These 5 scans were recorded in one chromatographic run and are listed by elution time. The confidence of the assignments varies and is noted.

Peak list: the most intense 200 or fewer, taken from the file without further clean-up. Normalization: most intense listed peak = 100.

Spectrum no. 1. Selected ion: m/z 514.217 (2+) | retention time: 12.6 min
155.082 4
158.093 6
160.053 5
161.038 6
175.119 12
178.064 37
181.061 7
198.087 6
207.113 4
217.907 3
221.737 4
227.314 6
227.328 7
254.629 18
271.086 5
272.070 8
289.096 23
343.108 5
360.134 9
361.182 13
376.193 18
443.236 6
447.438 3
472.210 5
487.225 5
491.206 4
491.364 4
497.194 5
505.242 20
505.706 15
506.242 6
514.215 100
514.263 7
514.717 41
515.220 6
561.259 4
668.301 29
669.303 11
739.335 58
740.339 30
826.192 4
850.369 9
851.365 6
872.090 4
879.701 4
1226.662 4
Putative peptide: C[Carbamidomethyl]QAYESNR (confidence 99%)
Cleavages seen: 5 of 7; Precursor neutral mass: 1026.419 Da
Explained peaks:
y1-NH3 158.09
y1 175.12
b2-H2O 271.09
b2-NH3 272.07
b2 289.10
b3-NH3 343.11
b3 360.13
y3 376.19
y4-H2O 487.23
y4 505.24
p-NH3 2+ 505.71
y4 M+1 506.24
p 2+ 514.22
p 2+ M+1 514.72
p 2+ M+2 515.22
y5 668.30
y5 M+1 669.30
y6 739.34
y6 M+1 740.34
y7-NH3 850.37
y7-NH3 M+1 851.37

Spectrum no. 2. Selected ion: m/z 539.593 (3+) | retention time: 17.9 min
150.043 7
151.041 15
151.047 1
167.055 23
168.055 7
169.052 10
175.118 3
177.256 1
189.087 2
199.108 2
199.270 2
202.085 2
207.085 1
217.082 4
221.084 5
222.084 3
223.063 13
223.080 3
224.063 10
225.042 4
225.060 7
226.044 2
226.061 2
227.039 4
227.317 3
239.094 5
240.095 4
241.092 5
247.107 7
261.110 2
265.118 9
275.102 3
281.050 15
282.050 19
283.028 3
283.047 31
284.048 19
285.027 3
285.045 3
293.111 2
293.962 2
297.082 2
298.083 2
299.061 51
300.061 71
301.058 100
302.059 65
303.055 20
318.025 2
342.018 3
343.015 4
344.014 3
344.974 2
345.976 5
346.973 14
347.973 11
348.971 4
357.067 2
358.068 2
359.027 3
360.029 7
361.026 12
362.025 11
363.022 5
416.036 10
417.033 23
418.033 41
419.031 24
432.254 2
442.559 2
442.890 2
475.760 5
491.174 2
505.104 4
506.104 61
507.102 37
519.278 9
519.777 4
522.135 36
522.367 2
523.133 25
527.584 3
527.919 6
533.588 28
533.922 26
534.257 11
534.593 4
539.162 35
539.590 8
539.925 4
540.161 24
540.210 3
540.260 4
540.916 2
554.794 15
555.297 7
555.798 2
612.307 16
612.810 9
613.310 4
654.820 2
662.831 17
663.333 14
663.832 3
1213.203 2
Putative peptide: EYTDASFTNRKER (confidence 90%)
Cleavages seen: 7 of 12; Precursor neutral mass: 1615.757 Da
Explained peaks:
y1 175.12
a2 265.12
b2-H2O 275.10
b2 293.11
y3 432.25
y7 2+ 475.76
b4-H2O 491.17
y8 2+ 519.28
y8 2+ M+1 519.78
p-H2O 3+ 533.59
p-H2O 3+ M+1 533.92
p-H2O 3+ M+2 534.26
p-H2O 3+ M+3 534.59
p 3+ 539.59
p 3+ M+1 539.93
p 3+ M+2 540.26
y9 2+ 554.79
y9 2+ M+1 555.30
y9 2+ M+2 555.80
y10 2+ 612.31
y10 2+ M+1 612.81
y10 2+ M+2 613.31
y11 2+ 662.83
y11 2+ M+1 663.33
y11 2+ M+2 663.83

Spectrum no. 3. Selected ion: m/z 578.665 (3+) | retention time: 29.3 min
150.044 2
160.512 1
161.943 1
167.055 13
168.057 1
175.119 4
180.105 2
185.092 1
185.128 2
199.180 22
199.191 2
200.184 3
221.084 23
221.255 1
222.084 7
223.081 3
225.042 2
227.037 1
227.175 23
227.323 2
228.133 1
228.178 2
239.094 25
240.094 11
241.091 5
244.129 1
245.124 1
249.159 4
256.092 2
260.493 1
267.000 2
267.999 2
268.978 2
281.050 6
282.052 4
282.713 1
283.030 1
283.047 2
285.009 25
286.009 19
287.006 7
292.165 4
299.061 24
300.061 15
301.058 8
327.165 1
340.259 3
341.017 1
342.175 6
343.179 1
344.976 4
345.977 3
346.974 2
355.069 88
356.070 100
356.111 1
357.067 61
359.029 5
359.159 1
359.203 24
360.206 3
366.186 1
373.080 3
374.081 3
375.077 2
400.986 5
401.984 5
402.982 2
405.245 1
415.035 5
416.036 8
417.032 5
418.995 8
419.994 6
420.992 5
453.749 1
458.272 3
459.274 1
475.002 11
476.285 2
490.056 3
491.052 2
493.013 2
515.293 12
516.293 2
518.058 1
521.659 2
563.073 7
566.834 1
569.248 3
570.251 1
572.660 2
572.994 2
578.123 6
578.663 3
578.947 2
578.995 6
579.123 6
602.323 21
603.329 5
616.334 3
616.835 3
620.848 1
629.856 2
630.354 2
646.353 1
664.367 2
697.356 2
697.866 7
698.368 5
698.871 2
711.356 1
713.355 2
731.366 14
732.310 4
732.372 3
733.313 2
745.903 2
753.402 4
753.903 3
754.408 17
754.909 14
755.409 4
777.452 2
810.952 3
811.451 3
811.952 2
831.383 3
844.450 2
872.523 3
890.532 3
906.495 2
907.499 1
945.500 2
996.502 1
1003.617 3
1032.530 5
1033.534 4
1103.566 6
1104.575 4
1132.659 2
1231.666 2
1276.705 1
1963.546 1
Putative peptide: LLIYKASTLESGVPSR (confidence 99%)
Cleavages seen: 14 of 15; Precursor neutral mass: 1732.973 Da
Explained peaks:
y1 175.12
y3 2+ 180.11
a2 199.18
a2 M+1 200.18
b2 227.18
b2 M+1 228.18
int(SGV) 244.13
y2-NH3 245.12
b3 340.26
y3-NH3 342.18
y3-NH3 M+1 343.18
y3 359.20
y3 M+1 360.21
y7 2+ 366.19
int(IYK) 405.25
y4 458.27
y4 M+1 459.27
int(IYKA) 476.29
y5 515.29
y5 M+1 516.29
b10 2+ 566.83
p-H2O 3+ 572.66
p-H2O 3+ M+1 572.99
p 3+ 578.66
p 3+ M+1 579.00
y6 602.32
y6 M+1 603.33
y12 2+ 616.33
y12 2+ M+1 616.84
b12-H2O 2+ 629.86
b12-H2O 2+ M+1 630.35
y13 2+ 697.87
y13 2+ M+1 698.37
y13 2+ M+2 698.87
y7-H2O 713.36
y7 731.37
y7 M+1 732.37
y14 2+ 754.41
y14 2+ M+1 754.91
y14 2+ M+2 755.41
y15 2+ 810.95
y15 2+ M+1 811.45
y15 2+ M+2 811.95
y8 844.45
b8-H2O 872.52
b8 890.53
y9 945.50
b9 1003.62
y10 1032.53
y10 M+1 1033.53
y11 1103.57
y11 M+1 1104.58
b10 1132.66
y12 1231.67
b12 1276.71

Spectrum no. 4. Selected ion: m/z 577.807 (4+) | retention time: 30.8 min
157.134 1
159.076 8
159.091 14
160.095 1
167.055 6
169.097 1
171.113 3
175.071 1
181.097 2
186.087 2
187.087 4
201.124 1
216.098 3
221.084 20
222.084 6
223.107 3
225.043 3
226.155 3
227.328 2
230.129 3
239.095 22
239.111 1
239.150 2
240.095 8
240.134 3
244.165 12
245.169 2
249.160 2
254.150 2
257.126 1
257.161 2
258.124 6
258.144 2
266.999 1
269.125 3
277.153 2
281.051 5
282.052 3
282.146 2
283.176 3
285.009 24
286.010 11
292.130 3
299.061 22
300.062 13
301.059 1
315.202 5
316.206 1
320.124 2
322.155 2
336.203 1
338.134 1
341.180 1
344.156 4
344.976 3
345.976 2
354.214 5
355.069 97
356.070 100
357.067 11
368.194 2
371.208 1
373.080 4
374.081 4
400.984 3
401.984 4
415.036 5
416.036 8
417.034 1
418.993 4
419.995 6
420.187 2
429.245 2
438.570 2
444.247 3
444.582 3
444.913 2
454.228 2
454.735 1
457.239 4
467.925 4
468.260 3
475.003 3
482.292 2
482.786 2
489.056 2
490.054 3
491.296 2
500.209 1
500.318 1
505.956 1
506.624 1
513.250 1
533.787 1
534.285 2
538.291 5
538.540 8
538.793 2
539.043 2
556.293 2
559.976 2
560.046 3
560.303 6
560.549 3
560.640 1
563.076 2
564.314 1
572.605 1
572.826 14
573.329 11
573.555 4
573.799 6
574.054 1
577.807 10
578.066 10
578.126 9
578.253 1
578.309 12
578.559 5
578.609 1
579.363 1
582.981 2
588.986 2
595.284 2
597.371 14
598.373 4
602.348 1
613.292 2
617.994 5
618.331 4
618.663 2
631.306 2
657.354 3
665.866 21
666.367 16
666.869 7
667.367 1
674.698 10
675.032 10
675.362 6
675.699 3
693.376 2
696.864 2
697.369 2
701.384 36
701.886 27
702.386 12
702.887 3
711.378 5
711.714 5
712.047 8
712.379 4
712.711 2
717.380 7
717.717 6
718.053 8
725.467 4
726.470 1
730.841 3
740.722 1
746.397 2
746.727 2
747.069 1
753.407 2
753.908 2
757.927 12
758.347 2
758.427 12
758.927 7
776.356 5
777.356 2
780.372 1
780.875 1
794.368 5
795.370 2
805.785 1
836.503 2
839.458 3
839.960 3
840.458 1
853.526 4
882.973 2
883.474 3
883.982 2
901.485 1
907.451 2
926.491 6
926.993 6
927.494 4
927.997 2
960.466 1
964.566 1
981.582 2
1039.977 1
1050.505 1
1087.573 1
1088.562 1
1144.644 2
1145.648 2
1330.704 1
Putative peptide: ASQGISSYLAWYQQKPGKAPK (confidence 99%)
Cleavages seen: 18 of 20; Precursor neutral mass: 2307.199 Da
Explained peaks:
b2 159.08
immonium W 159.09
immonium W M+1 160.10
y2-H2O 226.16
int(GIS-H2O) 240.13
y2 244.17
y2 M+1 245.17
int(GKA) 257.16
int(GIS) 258.14
b3-H2O 269.13
int(KPG) 283.18
y3 315.20
y3 M+1 316.21
int(SSY-H2O) 320.12
int(SSY) 338.13
b4 344.16
int(QKP) 354.21
int(LAW) 371.21
int(YQQ) 420.19
a5 429.25
y11 3+ 444.25
y11 3+ M+1 444.58
y11 3+ M+2 444.91
b5 457.24
y12 3+ 467.93
y12 3+ M+1 468.26
y9-NH3 2+ 482.79
y9 2+ 491.30
y5 500.32
y19 4+ 538.29
y19 4+ M+1 538.54
y19 4+ M+2 538.79
y19 4+ M+3 539.04
y14 3+ 559.98
y20 4+ 560.05
y10-NH3 2+ 564.31
y10 2+ 572.83
y10 2+ M+1 573.33
p-NH3 4+ 573.56
p 4+ 577.81
y15 3+ 588.99
y6 597.37
y6 M+1 598.37
b7-H2O 613.29
y16 3+ 617.99
y16 3+ M+1 618.33
y16 3+ M+2 618.66
b7 631.31
y11-NH3 2+ 657.35
y11 2+ 665.87
y11 2+ M+1 666.37
y11 2+ M+2 666.87
y11 2+ M+3 667.37
y18 3+ 674.70
y18 3+ M+1 675.03
y18 3+ M+2 675.36
y18 3+ M+3 675.70
y12 2+ 701.38
y12 2+ M+1 701.89
y12 2+ M+2 702.39
y12 2+ M+3 702.89
y19 3+ 717.38
y19 3+ M+1 717.72
y19 3+ M+2 718.05
y7 725.47
y7 M+1 726.47
y20 3+ 746.40
y20 3+ M+1 746.73
y13 2+ 757.93
y13 2+ M+1 758.43
y13 2+ M+2 758.93
b8-H2O 776.36
b8-H2O M+1 777.36
b8 794.37
b8 M+1 795.37
y8-NH3 836.50
y14 2+ 839.46
y14 2+ M+1 839.96
y14 2+ M+2 840.46
y8 853.53
y15 2+ 882.97
y15 2+ M+1 883.47
y15 2+ M+2 883.98
b9 907.45
y16 2+ 926.49
y16 2+ M+1 926.99
y16 2+ M+2 927.49
y16 2+ M+3 928.00
y9 981.58
y10 1144.64
y10 M+1 1145.65

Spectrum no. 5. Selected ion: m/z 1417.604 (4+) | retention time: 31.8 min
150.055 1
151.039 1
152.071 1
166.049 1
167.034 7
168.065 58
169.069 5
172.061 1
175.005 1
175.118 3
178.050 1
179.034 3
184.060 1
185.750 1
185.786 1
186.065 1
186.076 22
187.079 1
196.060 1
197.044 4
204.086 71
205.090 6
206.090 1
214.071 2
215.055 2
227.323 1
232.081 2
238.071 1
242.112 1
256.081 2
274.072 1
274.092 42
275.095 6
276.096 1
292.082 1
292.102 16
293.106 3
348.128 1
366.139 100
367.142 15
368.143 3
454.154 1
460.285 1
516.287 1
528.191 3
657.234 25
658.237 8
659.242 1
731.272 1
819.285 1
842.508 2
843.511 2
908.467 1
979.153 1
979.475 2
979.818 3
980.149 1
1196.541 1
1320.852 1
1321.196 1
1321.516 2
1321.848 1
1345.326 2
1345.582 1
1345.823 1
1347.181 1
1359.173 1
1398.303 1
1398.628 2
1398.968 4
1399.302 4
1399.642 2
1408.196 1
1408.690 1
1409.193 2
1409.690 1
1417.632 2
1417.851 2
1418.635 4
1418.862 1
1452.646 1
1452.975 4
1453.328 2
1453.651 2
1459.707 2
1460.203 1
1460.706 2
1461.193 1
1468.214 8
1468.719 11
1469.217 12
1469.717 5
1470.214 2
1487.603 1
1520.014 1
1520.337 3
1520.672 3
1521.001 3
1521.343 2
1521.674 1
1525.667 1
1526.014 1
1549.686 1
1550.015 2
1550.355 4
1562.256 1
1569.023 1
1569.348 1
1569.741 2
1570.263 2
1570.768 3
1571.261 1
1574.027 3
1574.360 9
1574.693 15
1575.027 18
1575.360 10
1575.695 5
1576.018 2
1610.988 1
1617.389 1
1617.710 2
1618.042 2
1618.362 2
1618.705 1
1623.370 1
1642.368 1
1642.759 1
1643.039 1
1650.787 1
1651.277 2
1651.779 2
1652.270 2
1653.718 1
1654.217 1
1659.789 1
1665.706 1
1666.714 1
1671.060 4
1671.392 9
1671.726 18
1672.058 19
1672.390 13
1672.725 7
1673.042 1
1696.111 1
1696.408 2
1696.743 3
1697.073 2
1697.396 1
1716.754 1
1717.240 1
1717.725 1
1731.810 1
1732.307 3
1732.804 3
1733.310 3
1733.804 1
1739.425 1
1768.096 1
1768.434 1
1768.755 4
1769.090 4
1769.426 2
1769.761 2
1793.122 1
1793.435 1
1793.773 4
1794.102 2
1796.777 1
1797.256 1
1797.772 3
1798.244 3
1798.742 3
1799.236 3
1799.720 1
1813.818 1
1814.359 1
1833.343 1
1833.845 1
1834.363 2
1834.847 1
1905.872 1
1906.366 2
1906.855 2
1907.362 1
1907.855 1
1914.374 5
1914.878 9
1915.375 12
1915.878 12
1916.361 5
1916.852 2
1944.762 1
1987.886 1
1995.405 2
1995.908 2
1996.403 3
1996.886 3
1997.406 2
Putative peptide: unknown
Precursor neutral mass: 5666.387 Da

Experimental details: For digestion, trypsin was used. Peptide fragmentation: HCD.